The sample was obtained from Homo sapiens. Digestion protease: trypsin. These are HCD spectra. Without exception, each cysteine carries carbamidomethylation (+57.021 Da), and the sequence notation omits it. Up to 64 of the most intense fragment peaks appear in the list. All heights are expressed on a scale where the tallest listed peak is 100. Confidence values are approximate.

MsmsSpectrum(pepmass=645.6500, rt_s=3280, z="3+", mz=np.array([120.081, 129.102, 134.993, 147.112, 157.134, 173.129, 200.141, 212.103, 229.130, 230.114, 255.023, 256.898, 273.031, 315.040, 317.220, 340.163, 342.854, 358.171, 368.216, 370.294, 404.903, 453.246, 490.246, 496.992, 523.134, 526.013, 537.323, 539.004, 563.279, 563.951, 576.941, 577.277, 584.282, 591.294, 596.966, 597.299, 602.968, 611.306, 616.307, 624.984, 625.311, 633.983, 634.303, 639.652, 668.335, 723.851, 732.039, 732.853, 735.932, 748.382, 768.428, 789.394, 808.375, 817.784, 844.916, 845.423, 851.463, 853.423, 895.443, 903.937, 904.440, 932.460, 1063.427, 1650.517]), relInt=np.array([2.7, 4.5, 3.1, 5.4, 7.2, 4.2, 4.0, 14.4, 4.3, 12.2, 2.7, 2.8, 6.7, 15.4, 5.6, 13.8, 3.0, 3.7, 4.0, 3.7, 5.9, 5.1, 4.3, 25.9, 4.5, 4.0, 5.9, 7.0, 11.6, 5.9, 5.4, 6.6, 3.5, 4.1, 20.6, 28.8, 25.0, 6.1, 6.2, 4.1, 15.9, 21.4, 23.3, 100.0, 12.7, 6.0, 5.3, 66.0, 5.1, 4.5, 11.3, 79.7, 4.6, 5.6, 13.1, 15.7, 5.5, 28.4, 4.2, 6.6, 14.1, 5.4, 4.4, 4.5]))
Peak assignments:
- y1, 147.112
- y3, 317.220
- y6++, 368.216
- y8++, 490.246
- y10++, 611.306
- y11++, 668.335
- y12++, 732.853
- y13++, 789.394
- y14++, 853.423
- y15++, 903.937
- y15+++, 602.968
- y16++, 932.460
- b3, 230.114
- b4, 358.171
- y1-H2O, 129.102
- y12-H2O++, 723.851
- y14-NH3++, 844.916
- y15-NH3++, 895.443
- b3-H2O, 212.103
- b4-H2O, 340.163
- b5-H2O, 453.246
- parent-H2O+++, 639.652
- imm. F, 120.081
- y14-NH3++ M+1, 845.423
- y15++ M+1, 904.440
Best match: AGTQIENIEEDFRN[+0.9840]GLK
Conf.: tentative
Other contenders: AGTQIENIEEDFRDGLK, doubtful